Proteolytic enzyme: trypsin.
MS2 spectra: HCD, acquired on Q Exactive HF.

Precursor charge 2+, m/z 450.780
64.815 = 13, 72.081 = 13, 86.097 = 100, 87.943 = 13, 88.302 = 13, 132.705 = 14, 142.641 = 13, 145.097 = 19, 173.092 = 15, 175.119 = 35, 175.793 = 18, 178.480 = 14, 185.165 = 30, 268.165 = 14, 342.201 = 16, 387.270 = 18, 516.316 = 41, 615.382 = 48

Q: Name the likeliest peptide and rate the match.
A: ATIVELVR
Certainty: 99%
Competing matches: n/a

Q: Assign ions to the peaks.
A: imm. L/I (86.097), y5+ (615.382), y4+ (516.316), y1+ (175.119), a2+ (145.097), y3+ (387.270), internal-IVE (342.201), b2+ (173.092), b3-H2O+ (268.165), imm. V (72.081)

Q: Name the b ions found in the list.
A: b2.

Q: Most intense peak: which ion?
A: Identity of m/z 86.097: imm. L/I - the immonium ion of leucine or isoleucine.

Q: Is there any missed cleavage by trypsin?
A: None present.

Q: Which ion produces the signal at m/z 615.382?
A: At m/z 615.382 the ion is y5+, which denotes the last 5 residues (VELVR), charge 1+.